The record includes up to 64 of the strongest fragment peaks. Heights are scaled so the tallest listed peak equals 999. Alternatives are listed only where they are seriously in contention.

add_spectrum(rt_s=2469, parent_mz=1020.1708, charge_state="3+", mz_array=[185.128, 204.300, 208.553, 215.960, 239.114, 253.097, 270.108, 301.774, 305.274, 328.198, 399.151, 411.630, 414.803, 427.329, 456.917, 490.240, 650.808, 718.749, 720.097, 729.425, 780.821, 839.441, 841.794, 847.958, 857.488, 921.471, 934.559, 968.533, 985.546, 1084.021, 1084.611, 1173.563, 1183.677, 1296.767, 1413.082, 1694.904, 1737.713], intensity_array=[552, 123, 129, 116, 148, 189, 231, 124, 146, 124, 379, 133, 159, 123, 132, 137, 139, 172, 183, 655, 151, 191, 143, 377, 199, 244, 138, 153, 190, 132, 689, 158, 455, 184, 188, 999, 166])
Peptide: IAADGGM[Oxidation]NATLWM[Oxidation]PGDEIVVQQPVRTEK (confidence 90%)
Modifications: oxidation on M7 and oxidation on M13
Theoretical neutral mass: 3057.4900 Da
Precursor mass error: +0.2 ppm
Share of listed intensity explained: 60%
Cleavages seen: 9 of 27
Precursor neutral mass: 3057.491 Da
Order taken from the database: I1-A2, A3-W12, P14-E17, P23-K28
Fragment assignments: y15 = 1694.90; y9 = 1084.61; y6 = 729.43; b2 = 185.13; y10 = 1183.68; PGDE internal = 399.15; y15^2 = 847.96; y16^2 = 921.47; PGD internal = 270.11; y7 = 857.49; y15-NH3^2 = 839.44; y8 = 985.55; y11 = 1296.77

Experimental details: Taxonomy: Chlorobaculum tepidum TLS. Enzymatic digestion was performed using trypsin. Precursors were fragmented using HCD.